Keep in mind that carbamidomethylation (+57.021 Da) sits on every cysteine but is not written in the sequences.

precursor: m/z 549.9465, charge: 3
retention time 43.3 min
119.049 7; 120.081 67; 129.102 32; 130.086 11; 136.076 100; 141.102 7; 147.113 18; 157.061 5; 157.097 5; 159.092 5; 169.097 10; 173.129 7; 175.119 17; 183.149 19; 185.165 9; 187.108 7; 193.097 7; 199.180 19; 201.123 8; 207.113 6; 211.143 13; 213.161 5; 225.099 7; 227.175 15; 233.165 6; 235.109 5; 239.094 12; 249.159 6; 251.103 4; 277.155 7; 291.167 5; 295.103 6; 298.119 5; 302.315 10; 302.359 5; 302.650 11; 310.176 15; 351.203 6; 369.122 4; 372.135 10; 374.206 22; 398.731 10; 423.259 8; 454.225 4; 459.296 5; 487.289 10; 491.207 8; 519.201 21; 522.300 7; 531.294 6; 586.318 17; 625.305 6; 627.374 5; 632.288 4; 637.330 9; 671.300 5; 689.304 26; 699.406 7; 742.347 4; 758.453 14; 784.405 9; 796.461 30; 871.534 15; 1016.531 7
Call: HSM[+15.9949]FIGYPIYLYK 99%
PTMs: oxidation on M3
Cleavages seen: 11 of 12
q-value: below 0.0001
Protein match: Heat shock protein HSP 90-alpha (QR46_4218, A0A132NNY9)
Organism: Giardia duodenalis
Assignments:
- y1+ +K, 147.113
- y2+ +Y, 310.176
- y3+ +L, 423.259
- y4+ +Y, 586.318
- y5+ +I, 699.406
- y6+ +P, 796.461
- y6++, 398.731
- y8+ +GY, 1016.531
- b2+ +HS, 225.099
- b3+ +M[+15.9949], 372.135
- b4+ +F, 519.201
- b5+ +I, 632.288
- b6+ +G, 689.304
- y1-H2O+, 129.102
- y1-NH3+, 130.086
- b4-H2O++, 251.103
- b6-CH4SO+, 625.305
- b6-H2O+, 671.300
- b12-H2O++, 742.347
- a4+, 491.207
- internal PI-CO, 183.149
- internal PI, 211.143
- internal IY-CO, 249.159
- internal IY, 277.155
- internal YPI, 374.206
- internal PIYL, 487.289
- Imm-F, 120.081
- Imm-Y, 136.076

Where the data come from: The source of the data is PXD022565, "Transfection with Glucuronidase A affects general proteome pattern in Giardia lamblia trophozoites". The sample under study is from Giardia duodenalis assemblage B. Sample conditions: strain: WBC6; material: trophozoites; genotype: wild type (untransfected); medium: modified TYI-S-33. Cleaved with trypsin. Setup: Q Exactive HF, HCD.